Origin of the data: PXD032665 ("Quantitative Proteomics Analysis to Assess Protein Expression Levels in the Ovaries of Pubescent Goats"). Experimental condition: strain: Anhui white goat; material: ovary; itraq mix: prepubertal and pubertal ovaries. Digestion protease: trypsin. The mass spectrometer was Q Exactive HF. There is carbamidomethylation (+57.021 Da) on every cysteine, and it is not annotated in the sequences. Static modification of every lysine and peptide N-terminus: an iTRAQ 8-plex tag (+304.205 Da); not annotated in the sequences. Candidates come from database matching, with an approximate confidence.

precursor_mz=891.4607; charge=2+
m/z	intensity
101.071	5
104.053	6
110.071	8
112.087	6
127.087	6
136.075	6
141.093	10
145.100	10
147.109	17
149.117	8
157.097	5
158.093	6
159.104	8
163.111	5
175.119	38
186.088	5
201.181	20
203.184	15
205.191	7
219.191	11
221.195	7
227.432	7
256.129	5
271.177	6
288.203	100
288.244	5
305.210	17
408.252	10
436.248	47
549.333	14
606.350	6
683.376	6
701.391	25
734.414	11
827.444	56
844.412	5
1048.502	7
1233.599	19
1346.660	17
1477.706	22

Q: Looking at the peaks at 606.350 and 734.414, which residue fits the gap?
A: The observed gap, 128.064, agrees with the residue mass of glutamine (Q), 128.059.

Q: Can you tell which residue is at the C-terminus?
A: R = arginine.

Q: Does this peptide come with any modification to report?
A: No, none.

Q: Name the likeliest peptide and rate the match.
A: MLGQMTDQVADLR
Chance of being right: 0.99

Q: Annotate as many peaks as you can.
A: 101.071 immonium Q | 104.053 immonium M | 112.087 immonium R-NH3 | 158.093 y1-NH3 | 175.119 y1 | 186.088 int. GQ | 271.177 y2-NH3 | 288.203 y2 | 305.210 intact tag | 408.252 a1 | 436.248 b1 | 549.333 b2 | 606.350 b3 | 683.376 y6-H2O | 701.391 y6 | 734.414 b4 | 1048.502 y9 | 1233.599 y11 | 1346.660 y12 | 1477.706 b11-NH3